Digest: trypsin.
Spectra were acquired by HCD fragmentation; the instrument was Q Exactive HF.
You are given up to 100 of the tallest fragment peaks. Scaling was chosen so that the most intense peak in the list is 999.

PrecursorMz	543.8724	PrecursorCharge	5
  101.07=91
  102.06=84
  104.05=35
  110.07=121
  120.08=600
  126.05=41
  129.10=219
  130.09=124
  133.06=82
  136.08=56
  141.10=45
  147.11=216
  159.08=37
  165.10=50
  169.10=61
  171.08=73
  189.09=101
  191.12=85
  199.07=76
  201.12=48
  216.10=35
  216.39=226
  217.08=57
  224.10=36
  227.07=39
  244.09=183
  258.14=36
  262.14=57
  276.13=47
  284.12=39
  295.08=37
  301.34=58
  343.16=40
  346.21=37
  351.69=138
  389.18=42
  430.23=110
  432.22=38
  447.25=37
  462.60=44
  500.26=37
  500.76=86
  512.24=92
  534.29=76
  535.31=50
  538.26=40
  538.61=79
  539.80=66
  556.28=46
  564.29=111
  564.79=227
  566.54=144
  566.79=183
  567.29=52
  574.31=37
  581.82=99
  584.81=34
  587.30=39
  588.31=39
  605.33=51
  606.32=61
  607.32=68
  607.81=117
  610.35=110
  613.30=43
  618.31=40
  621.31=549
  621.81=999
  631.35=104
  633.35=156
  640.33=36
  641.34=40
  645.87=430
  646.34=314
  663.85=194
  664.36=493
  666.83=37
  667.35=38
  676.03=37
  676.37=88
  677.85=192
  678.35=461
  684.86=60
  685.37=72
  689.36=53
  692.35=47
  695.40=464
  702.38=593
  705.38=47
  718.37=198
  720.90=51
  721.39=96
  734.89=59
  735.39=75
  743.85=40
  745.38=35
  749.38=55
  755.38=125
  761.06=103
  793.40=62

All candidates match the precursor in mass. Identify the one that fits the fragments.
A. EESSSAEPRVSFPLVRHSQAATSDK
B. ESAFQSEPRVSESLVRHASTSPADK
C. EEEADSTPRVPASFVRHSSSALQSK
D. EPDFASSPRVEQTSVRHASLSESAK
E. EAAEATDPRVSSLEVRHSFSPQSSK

Chosen: B (ESAFQSEPRVSESLVRHASTSPADK).

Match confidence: 99%
What each peak is:
147.11 y1
262.14 y2
430.23 y4
618.31 y6
584.81 y11(2+)
684.86 y13(2+)
749.38 y14(2+)
646.34 y18(3+)
689.36 y19(3+)
718.37 y20(3+)
761.06 y21(3+)
217.08 b2
129.10 y1-18
130.09 y1-17
199.07 b2-18
102.06 a1
189.09 a2
284.12 internal PAD
101.07 Q immonium
110.07 H immonium
120.08 F immonium
685.37 y13(2+) 13C